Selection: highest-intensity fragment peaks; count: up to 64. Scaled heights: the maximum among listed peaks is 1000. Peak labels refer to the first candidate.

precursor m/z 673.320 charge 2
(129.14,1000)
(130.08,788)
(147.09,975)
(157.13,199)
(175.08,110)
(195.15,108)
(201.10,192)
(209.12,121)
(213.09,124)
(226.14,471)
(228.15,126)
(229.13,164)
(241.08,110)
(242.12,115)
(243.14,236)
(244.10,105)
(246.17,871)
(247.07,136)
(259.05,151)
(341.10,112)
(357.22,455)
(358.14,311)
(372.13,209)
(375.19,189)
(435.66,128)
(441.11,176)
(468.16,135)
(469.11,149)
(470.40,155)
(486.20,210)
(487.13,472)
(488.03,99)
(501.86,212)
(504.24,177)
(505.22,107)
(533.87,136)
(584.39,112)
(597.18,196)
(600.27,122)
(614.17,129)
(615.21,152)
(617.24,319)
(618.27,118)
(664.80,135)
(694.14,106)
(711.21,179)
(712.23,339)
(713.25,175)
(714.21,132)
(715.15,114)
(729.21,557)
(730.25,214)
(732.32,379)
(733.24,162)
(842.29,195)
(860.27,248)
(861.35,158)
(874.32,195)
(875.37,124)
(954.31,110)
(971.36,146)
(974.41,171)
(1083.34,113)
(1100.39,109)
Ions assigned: y1-H2O (129.14); y1 (147.09); a2 (213.09); y2-H2O (228.15); y2-NH3 (229.13); b2 (241.08); y2 (246.17); y3-H2O (357.22); b3 (372.13); y3 (375.19); b4-H2O (468.16); b4-NH3 (469.11); b4 or y4-H2O (486.20); y4 (504.24); b5-NH3 (597.18); y5-NH3 or b10 2+ (600.27); b5 (614.17); y5 (617.24); y5 13C (618.27); b6-H2O (711.21); b6-NH3 (712.23); b6-NH3 13C (713.25); b6 (729.21); b6 13C (730.25); y6 (732.32); y6 13C (733.24); b7 (842.29); b8-NH3 (954.31); b8 (971.36); y8 (974.41); b9-NH3 (1083.34); b9 (1100.39)
Best match: [Ammonia-loss]-QEMNKDLEEVK [99%]
Modified residues: ammonia loss on the N-terminus; Formula: C56H92N14O22S; Calculated monoisotopic mass: 1344.6231 Da; Bonds covered: 8 of 10; Taxon: Mus musculus; Neutral mass: 1344.625 Da

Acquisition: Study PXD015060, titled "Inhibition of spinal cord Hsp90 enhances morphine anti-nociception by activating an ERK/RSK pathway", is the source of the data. Organism: Mus musculus. The study asks how inhibiting Hsp90 in the spinal cord changes mu-opioid receptor signaling and morphine pain relief in mice. For proteomics, spinal cord lysates from mice treated intrathecally with the Hsp90 inhibitor 17-AAG or with vehicle (3 mice each) were compared by label-free quantitative proteomics. Recorded for this sample: material: spinal cord lysate; extract: SDS-PAGE gel slice, in-gel trypsin digest. Spectra were acquired on Orbitrap Fusion Lumos. MS2 resolution: low (0.5 m/z tolerance).